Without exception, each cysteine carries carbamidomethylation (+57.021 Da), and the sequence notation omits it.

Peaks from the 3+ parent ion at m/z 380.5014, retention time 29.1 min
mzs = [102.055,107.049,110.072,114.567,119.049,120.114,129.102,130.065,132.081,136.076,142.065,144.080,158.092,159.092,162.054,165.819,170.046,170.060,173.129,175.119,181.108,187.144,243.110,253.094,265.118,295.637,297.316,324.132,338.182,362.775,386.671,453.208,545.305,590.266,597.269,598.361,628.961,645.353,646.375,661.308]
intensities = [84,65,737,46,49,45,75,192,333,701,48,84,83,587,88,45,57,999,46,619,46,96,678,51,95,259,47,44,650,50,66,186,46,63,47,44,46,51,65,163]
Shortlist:
1. WYEAHDYR	high
PTMs: none | Calculated monoisotopic mass: 1138.4832 Da | Matched intensity: 55% | Bond coverage: 5 of 7 | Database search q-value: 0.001
Labelled peaks:
| m/z | ion |
|---|---|
| 102.055 | immonium E |
| 110.072 | immonium H |
| 136.076 | immonium Y |
| 158.092 | y1-17 |
| 159.092 | immonium W |
| 175.119 | y1 |
| 253.094 | int HD |
| 295.637 | y4^2+ |
| 324.132 | int AHD |
| 338.182 | y2 |
| 386.671 | y6-18^2+ |
| 453.208 | y3 |
| 590.266 | y4 |
| 661.308 | y5 |

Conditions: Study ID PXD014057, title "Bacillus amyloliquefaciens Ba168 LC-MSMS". Source organism: Bacillus amyloliquefaciens. Experimental condition: strain: Ba168 (CGMCC 6462); material: culture supernatant proteins; medium: inorganic nitrogen medium (glucose, ammonium sulfate); time: 72 h; extract: ammonium sulfate precipitate, tryptic digest. The protein sample was treated with trypsin for digestion. The experiment used Q Exactive as its mass spectrometer.